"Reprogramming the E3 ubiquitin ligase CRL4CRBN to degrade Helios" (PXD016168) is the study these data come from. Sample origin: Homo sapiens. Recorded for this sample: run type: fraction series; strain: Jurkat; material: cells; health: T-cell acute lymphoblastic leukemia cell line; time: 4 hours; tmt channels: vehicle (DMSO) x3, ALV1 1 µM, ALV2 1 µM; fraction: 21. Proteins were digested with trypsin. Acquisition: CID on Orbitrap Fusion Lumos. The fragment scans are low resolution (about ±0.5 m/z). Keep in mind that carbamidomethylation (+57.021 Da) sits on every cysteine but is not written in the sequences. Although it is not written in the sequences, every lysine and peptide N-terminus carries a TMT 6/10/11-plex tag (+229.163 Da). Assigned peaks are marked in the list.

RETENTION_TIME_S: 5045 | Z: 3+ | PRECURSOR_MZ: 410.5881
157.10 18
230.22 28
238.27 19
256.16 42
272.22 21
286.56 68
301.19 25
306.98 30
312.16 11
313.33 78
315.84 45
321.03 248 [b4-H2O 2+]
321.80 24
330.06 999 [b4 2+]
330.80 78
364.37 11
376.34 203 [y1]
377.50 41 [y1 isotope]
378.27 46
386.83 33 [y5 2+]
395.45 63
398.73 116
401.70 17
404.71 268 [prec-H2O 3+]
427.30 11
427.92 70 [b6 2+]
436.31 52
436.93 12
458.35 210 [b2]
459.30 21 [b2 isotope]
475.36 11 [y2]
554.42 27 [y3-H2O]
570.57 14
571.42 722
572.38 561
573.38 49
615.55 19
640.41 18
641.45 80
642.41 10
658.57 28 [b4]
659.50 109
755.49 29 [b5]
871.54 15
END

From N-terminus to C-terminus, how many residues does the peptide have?
Number of residues: 7.

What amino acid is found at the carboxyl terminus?
Lysine (K).

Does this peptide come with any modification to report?
The answer is no.

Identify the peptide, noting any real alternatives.
VEEAPVK, probability 0.98

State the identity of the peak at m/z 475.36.
m/z 475.36 is identified as y2, representing the last 2 residues (VK), charge 1+.

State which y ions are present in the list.
y1, y2 and y5.

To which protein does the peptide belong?
Biorientation of chromosomes in cell division protein 1-like 1 (BOD1L1, Q8NFC6), residues 3041 to 3047.

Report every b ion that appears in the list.
b2, b4, b5 and b6.